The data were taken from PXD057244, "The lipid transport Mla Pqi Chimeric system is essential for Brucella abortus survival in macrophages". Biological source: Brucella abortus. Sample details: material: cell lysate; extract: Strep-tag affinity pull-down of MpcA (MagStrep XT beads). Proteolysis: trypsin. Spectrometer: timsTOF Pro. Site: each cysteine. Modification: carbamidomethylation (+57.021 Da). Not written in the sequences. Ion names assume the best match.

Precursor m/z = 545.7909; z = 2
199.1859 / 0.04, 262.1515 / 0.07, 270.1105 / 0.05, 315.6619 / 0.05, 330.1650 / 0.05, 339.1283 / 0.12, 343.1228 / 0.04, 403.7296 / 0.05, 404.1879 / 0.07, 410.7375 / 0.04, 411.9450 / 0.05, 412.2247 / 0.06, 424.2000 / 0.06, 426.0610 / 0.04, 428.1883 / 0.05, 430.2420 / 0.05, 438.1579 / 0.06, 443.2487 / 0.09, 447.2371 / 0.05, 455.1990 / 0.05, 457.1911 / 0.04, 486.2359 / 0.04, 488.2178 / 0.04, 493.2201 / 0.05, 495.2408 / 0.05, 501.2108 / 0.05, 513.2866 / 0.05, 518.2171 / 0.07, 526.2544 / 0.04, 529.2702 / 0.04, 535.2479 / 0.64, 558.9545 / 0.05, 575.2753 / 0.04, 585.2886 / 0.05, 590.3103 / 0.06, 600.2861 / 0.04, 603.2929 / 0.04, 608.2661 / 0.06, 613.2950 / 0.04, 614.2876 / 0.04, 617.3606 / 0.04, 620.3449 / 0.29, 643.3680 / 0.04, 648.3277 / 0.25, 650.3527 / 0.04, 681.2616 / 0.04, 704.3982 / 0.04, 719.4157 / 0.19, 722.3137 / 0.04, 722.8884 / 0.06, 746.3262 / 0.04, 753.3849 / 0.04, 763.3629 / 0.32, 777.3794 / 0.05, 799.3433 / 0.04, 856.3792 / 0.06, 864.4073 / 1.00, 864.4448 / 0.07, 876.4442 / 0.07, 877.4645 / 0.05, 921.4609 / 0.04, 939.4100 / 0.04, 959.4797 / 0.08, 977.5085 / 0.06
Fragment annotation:
262.1515,y2
535.2479,y5
648.3277,y6
763.3629,y7
864.4073,y8
977.5085,y9
443.2487,b4
643.3680,b6
518.2171,y5-NH3
315.6619,y6-H2O^2+
746.3262,y7-NH3
424.2000,y8-NH3^2+
959.4797,y9-H2O
330.1650,ITD internal
Assignment: LITDISDASR (0.99)
PTMs: none
Mass error: +0.6 ppm
Explained intensity: 50%
Bond coverage: 7 of 9
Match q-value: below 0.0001
Protein: histidine kinase (bvrS, Q57AG8)
Protein positions: 416-425
Species: Brucella abortus
Residues the ladder does not order: D7-A8, S9-R10